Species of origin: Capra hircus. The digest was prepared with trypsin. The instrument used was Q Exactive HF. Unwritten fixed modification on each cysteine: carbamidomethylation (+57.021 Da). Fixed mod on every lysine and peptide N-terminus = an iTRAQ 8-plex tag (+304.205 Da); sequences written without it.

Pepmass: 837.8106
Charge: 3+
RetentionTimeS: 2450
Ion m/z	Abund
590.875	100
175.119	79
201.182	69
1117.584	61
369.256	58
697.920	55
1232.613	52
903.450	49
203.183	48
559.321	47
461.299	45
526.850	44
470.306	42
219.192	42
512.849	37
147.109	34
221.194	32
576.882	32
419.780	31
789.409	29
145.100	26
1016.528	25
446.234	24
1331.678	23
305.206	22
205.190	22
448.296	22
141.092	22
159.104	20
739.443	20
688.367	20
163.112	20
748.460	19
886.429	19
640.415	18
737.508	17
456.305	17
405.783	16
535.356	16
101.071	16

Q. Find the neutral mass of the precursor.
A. Neutral mass = 3 × (m/z − 1.00728) = 2510.410 Da.

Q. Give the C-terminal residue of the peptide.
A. R, arginine.

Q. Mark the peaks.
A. 175.119: y1 +R; 446.234: y4 +AAE; 559.321: y5 +L; 688.367: y6 +E; 789.409: y7 +T; 903.450: y8 +N; 1016.528: y9 +L; 1117.584: y10 +T; 1232.613: y11 +D; 1331.678: y12 +V; 737.508: b1 +K; 369.256: b1^2+; 419.780: b2^2+ +T; 470.306: b3^2+ +T; 526.850: b4^2+ +L; 590.875: b5^2+ +Q; 640.415: b6^2+ +V; 697.920: b7^2+ +D; 748.460: b8^2+ +T; 886.429: y8-NH3; 461.299: b3-H2O^2+; 739.443: b8-H2O^2+; 101.071: imm Q

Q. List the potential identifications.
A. KTTLQVDTLNTELAAER
Confidence: secure

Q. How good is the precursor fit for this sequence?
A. Theoretical m/z = 837.8128, thus error = -2.6 ppm.

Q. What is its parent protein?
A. Myosin-10 (MYH10, A0A452F6C9), residues 1760 to 1776; it is shared, with other genes numbering 3.

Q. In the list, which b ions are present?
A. b1, b2, b3, b4, b5, b6, b7 and b8.

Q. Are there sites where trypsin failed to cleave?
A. 1; cleavage was missed after K1.